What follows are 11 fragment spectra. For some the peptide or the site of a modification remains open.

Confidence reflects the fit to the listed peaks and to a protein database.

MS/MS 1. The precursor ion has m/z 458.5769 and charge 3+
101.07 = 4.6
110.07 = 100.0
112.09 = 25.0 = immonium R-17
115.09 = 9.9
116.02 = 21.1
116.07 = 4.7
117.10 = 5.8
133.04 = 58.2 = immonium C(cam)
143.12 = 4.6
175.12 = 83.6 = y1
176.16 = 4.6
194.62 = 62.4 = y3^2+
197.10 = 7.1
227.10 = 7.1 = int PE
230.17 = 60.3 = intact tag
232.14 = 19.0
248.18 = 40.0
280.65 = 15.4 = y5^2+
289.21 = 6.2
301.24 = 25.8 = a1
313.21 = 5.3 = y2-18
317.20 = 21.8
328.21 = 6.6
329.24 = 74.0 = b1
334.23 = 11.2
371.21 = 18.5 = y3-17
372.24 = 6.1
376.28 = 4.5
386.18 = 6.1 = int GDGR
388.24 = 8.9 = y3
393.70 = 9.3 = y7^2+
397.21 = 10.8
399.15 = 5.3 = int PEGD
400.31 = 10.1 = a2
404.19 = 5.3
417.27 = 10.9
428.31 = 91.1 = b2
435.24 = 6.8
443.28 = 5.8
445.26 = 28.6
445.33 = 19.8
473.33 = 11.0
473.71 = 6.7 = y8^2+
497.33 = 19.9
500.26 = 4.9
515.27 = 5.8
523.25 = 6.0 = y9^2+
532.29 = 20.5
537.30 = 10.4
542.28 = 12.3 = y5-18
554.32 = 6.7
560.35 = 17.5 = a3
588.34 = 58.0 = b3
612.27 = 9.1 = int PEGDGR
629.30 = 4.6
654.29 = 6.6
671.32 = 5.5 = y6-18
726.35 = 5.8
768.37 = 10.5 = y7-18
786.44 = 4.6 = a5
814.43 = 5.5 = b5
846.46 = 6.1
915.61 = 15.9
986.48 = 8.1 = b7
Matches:
- (+229.16)-VVC(+57.02)PEGDGRR 99%
Modifications: a TMT 6/10/11-plex tag on the N-terminus and carbamidomethylation on C3; Formula: C53[13C]4H97N18[15N]O18S; Monoisotopic mass: 1372.7084 Da; Residues the ladder does not order: P4-E5, G6-D7, G8-R9

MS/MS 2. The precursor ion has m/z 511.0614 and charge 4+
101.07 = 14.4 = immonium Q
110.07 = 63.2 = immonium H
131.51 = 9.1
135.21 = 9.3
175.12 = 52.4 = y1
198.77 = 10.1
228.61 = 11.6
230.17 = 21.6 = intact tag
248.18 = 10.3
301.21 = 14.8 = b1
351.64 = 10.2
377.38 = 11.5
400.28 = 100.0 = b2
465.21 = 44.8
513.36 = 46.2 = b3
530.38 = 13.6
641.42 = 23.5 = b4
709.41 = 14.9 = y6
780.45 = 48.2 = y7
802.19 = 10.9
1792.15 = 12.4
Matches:
- (+229.16)-AVLQALSVLHAQGVIHR 90%
Modifications: a TMT 6/10/11-plex tag on the N-terminus; Formula: C89[13C]4H158N27[15N]O23; Monoisotopic mass: 2040.2159 Da; Residues the ladder does not order: A5-H10, Q12-H16

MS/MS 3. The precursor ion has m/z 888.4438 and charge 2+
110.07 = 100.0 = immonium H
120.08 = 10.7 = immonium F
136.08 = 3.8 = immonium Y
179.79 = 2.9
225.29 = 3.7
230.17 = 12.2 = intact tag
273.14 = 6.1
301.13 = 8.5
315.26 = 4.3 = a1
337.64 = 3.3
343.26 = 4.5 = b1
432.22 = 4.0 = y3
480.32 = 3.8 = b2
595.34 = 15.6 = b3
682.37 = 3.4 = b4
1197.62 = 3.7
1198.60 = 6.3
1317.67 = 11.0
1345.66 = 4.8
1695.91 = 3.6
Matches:
- (+229.16)-LHDSISEEGFHYL 80%

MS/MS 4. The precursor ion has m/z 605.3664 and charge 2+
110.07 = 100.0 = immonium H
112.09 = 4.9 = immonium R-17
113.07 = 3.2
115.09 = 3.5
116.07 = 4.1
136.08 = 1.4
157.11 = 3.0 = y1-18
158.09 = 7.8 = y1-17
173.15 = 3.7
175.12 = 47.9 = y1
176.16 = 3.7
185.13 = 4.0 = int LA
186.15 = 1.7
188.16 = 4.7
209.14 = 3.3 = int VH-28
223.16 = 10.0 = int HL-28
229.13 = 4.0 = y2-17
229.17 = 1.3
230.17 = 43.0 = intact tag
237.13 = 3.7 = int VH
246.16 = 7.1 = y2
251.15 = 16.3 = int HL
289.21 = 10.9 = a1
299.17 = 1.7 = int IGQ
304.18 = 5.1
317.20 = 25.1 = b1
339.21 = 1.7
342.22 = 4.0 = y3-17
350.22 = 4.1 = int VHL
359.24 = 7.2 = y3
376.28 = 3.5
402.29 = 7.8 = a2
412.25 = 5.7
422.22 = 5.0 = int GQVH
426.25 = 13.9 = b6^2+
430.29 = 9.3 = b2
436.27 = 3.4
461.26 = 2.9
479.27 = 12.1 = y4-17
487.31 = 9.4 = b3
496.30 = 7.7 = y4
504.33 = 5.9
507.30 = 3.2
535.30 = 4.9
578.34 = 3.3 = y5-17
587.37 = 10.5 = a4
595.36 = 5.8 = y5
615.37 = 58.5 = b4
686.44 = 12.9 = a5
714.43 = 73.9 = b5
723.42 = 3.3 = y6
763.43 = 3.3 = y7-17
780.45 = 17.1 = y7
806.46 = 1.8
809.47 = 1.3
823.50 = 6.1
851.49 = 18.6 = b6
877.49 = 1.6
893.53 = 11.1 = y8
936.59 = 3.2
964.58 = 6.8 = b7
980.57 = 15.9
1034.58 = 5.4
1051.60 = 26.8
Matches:
- (+229.16)-SIGQVHLAR 99%
Modifications: a TMT 6/10/11-plex tag on the N-terminus; Formula: C50[13C]4H93N16[15N]O14; Monoisotopic mass: 1208.7192 Da; Residues the ladder does not order: none

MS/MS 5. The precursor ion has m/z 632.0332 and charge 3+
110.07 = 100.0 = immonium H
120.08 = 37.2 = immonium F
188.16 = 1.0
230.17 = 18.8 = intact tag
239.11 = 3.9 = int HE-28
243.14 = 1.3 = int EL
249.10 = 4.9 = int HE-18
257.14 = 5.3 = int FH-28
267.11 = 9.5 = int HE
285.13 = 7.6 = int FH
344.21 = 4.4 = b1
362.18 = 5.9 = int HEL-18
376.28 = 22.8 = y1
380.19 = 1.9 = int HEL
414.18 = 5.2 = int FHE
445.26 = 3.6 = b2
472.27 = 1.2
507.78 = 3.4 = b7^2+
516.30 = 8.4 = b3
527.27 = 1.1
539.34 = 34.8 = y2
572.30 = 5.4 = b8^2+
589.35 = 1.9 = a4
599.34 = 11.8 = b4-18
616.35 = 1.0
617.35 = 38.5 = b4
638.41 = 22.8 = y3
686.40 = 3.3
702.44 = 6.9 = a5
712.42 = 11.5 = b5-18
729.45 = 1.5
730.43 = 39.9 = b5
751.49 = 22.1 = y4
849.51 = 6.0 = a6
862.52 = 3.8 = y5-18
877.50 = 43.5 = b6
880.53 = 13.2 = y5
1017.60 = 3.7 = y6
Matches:
- (+229.16)-NTATIFHELVYK(+229.16) 99%
Modifications: a TMT 6/10/11-plex tag on the N-terminus and a TMT 6/10/11-plex tag on K12; Formula: C83[13C]8H142N18[15N]2O23; Monoisotopic mass: 1893.0766 Da; Residues the ladder does not order: none

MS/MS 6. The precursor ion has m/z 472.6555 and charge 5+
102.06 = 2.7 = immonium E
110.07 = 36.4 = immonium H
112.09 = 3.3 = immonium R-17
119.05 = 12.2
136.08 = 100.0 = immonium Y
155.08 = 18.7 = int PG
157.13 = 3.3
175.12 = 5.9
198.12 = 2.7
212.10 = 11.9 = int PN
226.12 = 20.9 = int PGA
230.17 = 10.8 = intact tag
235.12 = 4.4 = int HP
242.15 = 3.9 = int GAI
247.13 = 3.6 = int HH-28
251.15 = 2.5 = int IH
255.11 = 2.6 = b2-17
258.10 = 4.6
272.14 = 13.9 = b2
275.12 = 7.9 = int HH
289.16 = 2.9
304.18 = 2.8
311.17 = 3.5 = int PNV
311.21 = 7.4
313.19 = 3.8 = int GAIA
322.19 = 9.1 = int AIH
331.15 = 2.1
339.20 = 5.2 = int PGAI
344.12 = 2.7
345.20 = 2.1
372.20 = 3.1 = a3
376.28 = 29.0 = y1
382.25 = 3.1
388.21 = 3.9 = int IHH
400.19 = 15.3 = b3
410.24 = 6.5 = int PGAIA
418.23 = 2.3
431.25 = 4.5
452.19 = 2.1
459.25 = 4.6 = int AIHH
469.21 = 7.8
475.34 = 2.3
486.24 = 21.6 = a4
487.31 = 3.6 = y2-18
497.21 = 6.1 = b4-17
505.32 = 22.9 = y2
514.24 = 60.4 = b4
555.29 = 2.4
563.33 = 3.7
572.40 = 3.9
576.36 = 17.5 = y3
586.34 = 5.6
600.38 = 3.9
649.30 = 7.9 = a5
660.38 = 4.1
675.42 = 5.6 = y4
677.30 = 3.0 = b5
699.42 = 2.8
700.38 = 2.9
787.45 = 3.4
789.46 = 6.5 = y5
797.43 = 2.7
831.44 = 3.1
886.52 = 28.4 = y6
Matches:
- RDQNYPGAIAIHHPNVAEK(+229.16) 99%
Modifications: a TMT 6/10/11-plex tag on K19; Formula: C101[13C]4H164N31[15N]O30; Monoisotopic mass: 2358.2396 Da; Residues the ladder does not order: R1-D2, P6-H13

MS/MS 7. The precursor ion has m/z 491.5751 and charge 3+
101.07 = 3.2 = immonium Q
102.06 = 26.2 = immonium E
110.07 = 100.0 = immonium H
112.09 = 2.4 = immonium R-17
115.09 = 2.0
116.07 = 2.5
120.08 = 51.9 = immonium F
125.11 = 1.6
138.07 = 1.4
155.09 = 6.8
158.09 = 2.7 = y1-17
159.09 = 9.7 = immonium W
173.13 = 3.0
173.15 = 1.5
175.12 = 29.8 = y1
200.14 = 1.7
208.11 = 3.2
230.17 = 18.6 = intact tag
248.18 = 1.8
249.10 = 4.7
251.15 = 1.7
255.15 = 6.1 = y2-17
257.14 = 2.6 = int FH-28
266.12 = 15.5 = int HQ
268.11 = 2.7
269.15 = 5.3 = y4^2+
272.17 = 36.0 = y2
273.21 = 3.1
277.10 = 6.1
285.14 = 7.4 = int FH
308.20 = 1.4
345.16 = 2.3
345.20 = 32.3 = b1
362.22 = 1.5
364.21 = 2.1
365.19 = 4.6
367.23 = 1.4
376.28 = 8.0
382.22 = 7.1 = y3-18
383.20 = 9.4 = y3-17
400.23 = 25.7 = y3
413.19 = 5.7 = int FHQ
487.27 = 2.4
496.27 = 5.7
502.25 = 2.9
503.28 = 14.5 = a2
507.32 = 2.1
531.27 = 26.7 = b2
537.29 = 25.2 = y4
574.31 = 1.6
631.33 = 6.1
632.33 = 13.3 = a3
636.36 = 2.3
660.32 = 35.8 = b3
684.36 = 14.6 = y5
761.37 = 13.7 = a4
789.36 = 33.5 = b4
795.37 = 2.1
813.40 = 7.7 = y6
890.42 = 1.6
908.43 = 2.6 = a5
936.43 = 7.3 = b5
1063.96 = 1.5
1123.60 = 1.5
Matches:
- (+229.16)-DWEQ(+0.98)FHQPR 99%
Modifications: a TMT 6/10/11-plex tag on the N-terminus and deamidation on Q4; Formula: C64[13C]4H94N17[15N]O19; Monoisotopic mass: 1471.7047 Da; Residues the ladder does not order: none

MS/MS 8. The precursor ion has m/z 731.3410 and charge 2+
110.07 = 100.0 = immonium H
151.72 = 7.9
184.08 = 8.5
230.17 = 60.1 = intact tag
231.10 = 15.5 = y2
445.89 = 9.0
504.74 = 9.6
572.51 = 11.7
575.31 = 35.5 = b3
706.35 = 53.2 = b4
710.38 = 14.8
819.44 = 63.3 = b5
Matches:
- (+229.16)-VMDMLHSMGPD 85%
Modifications: a TMT 6/10/11-plex tag on the N-terminus; Formula: C58[13C]4H101N14[15N]O19S3; Monoisotopic mass: 1460.6665 Da; Residues the ladder does not order: V1-D3, H6-G9, P10-D11

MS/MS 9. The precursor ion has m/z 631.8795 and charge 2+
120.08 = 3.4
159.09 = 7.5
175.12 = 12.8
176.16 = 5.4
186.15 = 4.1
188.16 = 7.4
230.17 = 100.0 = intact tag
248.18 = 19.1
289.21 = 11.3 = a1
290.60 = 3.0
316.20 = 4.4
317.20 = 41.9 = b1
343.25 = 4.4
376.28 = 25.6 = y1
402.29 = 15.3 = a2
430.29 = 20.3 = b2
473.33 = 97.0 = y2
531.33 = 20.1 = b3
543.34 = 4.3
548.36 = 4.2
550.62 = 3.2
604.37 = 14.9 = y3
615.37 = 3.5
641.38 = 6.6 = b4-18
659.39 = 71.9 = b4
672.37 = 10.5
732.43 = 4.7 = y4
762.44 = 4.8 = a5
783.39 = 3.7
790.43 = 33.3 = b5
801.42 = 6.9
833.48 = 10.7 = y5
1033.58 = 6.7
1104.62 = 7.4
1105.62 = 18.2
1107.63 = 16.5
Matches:
- (+229.16)-SLTQMPK(+229.16) 99%
Modifications: a TMT 6/10/11-plex tag on the N-terminus and a TMT 6/10/11-plex tag on K7; Formula: C50[13C]8H101N11[15N]2O15S; Monoisotopic mass: 1261.7470 Da; Residues the ladder does not order: none

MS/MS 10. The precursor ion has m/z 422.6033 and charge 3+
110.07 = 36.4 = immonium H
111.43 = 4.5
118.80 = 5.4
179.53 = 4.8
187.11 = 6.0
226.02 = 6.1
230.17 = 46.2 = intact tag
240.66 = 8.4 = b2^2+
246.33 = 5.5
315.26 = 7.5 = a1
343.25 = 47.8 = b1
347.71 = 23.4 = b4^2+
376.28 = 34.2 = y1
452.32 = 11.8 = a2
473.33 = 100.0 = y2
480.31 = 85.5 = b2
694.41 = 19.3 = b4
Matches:
- (+229.16)-LHVDVPK(+229.16) 99%
Modifications: a TMT 6/10/11-plex tag on the N-terminus and a TMT 6/10/11-plex tag on K7; Formula: C53[13C]8H102N12[15N]2O14; Monoisotopic mass: 1264.7909 Da; Residues the ladder does not order: V3-D4

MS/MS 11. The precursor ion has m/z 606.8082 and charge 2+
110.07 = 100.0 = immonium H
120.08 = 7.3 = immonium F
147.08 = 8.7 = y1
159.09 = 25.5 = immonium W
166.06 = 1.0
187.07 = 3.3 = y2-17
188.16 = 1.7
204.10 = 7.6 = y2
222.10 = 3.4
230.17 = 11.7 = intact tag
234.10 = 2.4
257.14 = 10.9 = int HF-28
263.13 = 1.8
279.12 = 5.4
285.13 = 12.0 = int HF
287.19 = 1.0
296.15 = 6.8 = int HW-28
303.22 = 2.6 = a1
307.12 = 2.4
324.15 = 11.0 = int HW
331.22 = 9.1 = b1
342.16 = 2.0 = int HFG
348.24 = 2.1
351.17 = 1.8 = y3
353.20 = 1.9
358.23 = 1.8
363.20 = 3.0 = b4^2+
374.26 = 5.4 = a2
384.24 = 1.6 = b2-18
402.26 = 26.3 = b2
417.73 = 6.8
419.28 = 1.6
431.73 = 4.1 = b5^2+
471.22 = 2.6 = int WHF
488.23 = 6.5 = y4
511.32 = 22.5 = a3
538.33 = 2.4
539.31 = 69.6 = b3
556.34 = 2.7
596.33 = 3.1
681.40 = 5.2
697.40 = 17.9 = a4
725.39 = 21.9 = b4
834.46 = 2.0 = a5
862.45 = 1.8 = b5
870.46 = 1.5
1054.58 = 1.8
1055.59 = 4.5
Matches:
- (+229.16)-TAHWHFGQ 99%
Modifications: a TMT 6/10/11-plex tag on the N-terminus; Formula: C54[13C]4H78N15[15N]O13; Monoisotopic mass: 1211.6039 Da; Residues the ladder does not order: none

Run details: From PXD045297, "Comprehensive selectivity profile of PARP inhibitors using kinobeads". Sample: Homo sapiens. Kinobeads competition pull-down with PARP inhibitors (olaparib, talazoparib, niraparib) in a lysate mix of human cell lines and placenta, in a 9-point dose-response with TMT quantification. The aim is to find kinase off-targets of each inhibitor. Lysate mix (HEK293, K-562, placenta, HepG2) incubated with kinobeads and inhibitor dose series (30 uM start, 5-fold dilution); TMT labelled, no offline fractionation, Orbitrap LC-MS/MS. enzyme=trypsin.